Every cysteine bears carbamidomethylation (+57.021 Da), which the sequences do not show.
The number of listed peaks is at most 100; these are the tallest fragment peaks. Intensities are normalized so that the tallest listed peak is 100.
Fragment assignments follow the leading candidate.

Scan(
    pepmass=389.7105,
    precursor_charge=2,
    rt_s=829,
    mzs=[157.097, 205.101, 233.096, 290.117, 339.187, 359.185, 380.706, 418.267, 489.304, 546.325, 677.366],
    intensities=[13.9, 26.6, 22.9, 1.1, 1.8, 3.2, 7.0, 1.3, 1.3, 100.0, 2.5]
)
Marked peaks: y(4) (418.27), y(5) (489.30), y(6) (546.33), y(7) (677.37), y(7)^2 (339.19), b(2) (233.10), b(3) (290.12), a(2) (205.10), prec-H2O^2 (380.71)
Rank 1: TMGATGLK
ID confidence: 99%
Close rivals: none close
PTMs: none
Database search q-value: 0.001
Species: Staphylococcus aureus
Stretches of unproven order: T5-K8

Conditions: Taxonomy: Staphylococcus aureus. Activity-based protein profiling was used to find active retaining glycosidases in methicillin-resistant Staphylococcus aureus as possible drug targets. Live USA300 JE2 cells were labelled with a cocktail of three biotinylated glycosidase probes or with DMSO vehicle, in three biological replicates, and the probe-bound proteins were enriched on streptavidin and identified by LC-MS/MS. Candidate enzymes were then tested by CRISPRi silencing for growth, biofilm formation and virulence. Experimental condition: strain: USA300 JE2; material: cells; medium: tryptic soy agar with 100 mM MgCl2; time: 24 h growth; extract: streptavidin enrichment of probe-labelled proteins. Enzyme: trypsin. Acquisition: CID on LTQ Orbitrap.